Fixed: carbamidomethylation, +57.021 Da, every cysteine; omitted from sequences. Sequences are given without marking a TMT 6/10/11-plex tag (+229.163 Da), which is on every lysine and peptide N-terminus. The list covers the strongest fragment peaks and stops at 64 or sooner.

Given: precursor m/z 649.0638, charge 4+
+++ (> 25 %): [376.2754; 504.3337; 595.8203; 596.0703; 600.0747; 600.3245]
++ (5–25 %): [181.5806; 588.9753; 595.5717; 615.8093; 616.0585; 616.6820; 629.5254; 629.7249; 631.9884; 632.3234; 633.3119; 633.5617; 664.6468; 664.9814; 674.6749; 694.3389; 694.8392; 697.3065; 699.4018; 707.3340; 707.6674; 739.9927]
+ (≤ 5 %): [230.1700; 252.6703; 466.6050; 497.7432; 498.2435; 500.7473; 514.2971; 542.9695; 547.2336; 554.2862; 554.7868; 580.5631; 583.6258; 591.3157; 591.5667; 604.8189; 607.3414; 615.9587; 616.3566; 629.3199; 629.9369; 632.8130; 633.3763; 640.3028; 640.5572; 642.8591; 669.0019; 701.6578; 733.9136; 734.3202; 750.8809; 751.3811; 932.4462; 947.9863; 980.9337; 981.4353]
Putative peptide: KVHM(ox)NEALS(ph)S(ph)NDEQK (high)
Modifications: oxidation on M4, phosphorylation on S9 and phosphorylation on S10
Chemical formula: C94[13C]12H178N25[15N]3O40P2S
Mass error: -0.1 ppm
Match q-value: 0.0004
Species: Plasmodium falciparum
Peak assignments: 230.1700 = tag ion; 252.6703 = y2++; 376.2754 = y1; 466.6050 = b8+++; 504.3337 = y2; 607.3414 = b6++; 633.3763 = y3; 642.8591 = b7++; 697.3065 = b13+++; 699.4018 = b8++; 733.9136 = b9-H3PO4++; 739.9927 = b14+++; 980.9337 = b12++; 981.4353 = b12++ isotope

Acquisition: The biological material was derived from Plasmodium falciparum 3D7. Peptides were generated by digestion with trypsin. Instrument: Orbitrap Eclipse, CID.